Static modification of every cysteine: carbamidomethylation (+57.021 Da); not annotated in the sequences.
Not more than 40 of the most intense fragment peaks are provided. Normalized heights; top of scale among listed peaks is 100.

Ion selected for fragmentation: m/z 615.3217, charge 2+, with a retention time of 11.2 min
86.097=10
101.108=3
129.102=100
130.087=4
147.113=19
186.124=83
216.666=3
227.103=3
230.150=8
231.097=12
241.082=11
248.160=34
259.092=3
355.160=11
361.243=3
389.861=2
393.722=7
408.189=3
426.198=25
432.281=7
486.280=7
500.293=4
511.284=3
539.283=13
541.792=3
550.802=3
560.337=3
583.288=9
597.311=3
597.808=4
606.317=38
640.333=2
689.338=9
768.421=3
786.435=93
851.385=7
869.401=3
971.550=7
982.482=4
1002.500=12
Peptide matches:
1. EEGKPEQAITK: confident, 99%
Modifications: none
Formula: C52H88N14O20
Calculated monoisotopic mass: 1228.6299 Da
Share of listed intensity explained: 91%
Cleavages seen: 8 of 10
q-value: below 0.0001
From protein: Elongation factor Ts (tsf, Q0RDQ5)
Taxon: Frankia alni
Precursor neutral mass: 1228.629 Da
Peak annotations:
  86.10 immonium L/I
  101.11 immonium K
  129.10 y1-H2O
  130.09 y1-NH3
  147.11 y1
  186.12 int. GK
  227.10 int. PE
  230.15 y2-H2O
  231.10 a2
  241.08 b2-H2O
  248.16 y2
  259.09 b2
  355.16 int. PEQ
  361.24 y3
  393.72 y7^2
  426.20 b4-H2O
  432.28 y4
  486.28 y9^2
  539.28 int. PEQAI
  541.79 y10-H2O^2
  550.80 y10^2
  560.34 y5
  606.32 precursor-H2O^2
  640.33 int. PEQAIT
  768.42 y7-H2O
  786.44 y7
  851.39 b8-H2O
  869.40 b8
  971.55 y9
  982.48 b9

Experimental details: The sample originates from Frankia alni ACN14a. Recorded for this sample: strain: ACN14a. Proteolytic enzyme: trypsin. Mass spectrometer: Q Exactive.